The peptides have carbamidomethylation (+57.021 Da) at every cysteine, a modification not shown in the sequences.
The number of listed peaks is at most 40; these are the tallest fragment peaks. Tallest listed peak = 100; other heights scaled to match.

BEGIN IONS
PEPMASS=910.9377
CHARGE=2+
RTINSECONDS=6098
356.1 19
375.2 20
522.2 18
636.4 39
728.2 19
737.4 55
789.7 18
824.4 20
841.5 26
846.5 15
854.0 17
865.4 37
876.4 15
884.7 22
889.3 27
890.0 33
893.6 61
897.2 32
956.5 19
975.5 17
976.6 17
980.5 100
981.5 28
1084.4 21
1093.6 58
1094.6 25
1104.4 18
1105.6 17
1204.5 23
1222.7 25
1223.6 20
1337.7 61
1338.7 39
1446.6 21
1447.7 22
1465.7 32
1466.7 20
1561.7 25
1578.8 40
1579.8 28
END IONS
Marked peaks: 356.1 b3; 375.2 y3; 522.2 y4; 636.4 y5; 728.2 b6; 737.4 y6; 824.4 b7-NH3; 841.5 b7; 854.0 y14++; 865.4 y7; 956.5 b8; 980.5 y8; 981.5 y8 isotope; 1084.4 b9; 1093.6 y9; 1094.6 y9 isotope; 1204.5 y10-H2O; 1222.7 y10; 1223.6 y10 isotope; 1337.7 y11; 1338.7 y11 isotope; 1446.6 b12; 1447.7 y12-H2O; 1465.7 y12; 1466.7 y12 isotope; 1561.7 b13; 1578.8 y13; 1579.8 y13 isotope
Top hit: NQLQDELDQTNFDLK, 99%
Mods: none | Formula: C77H121N21O30 | Calculated mass: 1819.8588 Da | Mass error: +1.1 ppm | Share of listed intensity explained: 75% | Cleavages seen: 13 of 14 | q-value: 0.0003

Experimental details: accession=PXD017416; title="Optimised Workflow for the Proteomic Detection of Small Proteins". This one is from Bacillus subtilis subsp. subtilis str. 168. Sample details: strain: 168 trp+; material: cells; extract: Lys-C digest; method: LTQ Orbitrap Elite, CID. Fragmentation | CID. Fragments were measured at unit resolution, so match them within 0.5 m/z.